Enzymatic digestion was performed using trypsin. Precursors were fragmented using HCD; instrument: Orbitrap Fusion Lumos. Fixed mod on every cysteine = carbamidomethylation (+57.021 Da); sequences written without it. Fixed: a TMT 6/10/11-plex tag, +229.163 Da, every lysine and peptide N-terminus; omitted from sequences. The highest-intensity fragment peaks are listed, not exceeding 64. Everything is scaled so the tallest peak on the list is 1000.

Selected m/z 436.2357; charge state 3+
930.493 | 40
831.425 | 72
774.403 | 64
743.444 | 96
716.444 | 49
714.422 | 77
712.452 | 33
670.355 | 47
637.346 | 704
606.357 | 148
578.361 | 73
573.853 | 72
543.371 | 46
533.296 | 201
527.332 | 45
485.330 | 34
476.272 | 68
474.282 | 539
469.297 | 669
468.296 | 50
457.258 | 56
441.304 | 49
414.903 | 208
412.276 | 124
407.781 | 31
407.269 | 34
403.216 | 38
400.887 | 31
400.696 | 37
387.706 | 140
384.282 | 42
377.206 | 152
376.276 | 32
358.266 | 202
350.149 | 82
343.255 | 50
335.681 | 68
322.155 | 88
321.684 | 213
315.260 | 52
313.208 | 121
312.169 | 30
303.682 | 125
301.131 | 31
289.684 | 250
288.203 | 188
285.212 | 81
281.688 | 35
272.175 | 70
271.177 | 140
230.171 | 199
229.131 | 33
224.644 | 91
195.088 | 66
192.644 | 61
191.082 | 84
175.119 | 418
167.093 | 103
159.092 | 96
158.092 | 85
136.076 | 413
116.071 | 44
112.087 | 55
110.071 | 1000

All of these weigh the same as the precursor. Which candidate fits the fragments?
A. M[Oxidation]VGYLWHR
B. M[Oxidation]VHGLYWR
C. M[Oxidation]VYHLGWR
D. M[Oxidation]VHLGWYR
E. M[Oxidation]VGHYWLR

Option: E; peptide: M[Oxidation]VGHYWLR.

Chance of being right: 0.99
Explained peaks:
imm(H): 110.071
imm(R-NH3): 112.087
imm(Y): 136.076
y1-NH3: 158.092
imm(W): 159.092
internal GH-CO: 167.093
y1: 175.119
internal GH: 195.088
y3-NH3++: 229.131
intact tag: 230.171
y2-NH3: 271.177
y2: 288.203
internal HY: 301.131
internal YW-CO: 322.155
b4++: 335.681
internal YW: 350.149
b1: 377.206
y5++: 387.706
b2-CH4SO: 412.276
prec-CH4SO+++: 414.903
y3-NH3: 457.258
b3-CH4SO: 469.297
y3: 474.282
b2: 476.272
b3: 533.296
b4-CH4SO: 606.357
y4: 637.346
b4: 670.355
y5: 774.403
y6: 831.425
y7: 930.493